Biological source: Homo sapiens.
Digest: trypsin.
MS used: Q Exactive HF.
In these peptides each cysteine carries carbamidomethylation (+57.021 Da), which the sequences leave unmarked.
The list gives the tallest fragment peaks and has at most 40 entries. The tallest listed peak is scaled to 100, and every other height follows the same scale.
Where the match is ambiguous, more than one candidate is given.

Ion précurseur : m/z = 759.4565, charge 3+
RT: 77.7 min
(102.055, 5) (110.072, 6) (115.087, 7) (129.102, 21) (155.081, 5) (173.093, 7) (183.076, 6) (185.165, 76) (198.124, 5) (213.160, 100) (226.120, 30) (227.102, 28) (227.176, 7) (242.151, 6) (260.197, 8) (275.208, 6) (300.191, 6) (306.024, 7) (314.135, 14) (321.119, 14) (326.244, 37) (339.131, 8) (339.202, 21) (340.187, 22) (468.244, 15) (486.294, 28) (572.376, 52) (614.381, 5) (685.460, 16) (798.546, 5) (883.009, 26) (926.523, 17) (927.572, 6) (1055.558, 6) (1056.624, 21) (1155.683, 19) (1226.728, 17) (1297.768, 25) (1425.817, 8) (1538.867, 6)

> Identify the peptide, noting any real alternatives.
VLLVSPELQAAVEEILPSLKK
Estimated confidence: confident

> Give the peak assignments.
102.055 is imm E, 129.102 is y1-H2O, 185.165 is a2, 213.160 is b2, 227.102 is int. PE, 227.176 is int. LL, 242.151 is int. LQ, 275.208 is y2, 300.191 is int. LVS, 314.135 is int. SPE, 326.244 is b3, 340.187 is int. PEL, 468.244 is int. PELQ, 572.376 is y5, 685.460 is y6, 798.546 is y7, 883.009 is y16^2, 926.523 is y17^2, 927.572 is y8, 1056.624 is y9, 1155.683 is y10, 1226.728 is y11, 1297.768 is y12, 1425.817 is y13

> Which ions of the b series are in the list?
b2 and b3.

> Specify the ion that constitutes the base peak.
m/z 213.160 = b2; the first 2 residues (VL), charge 1+.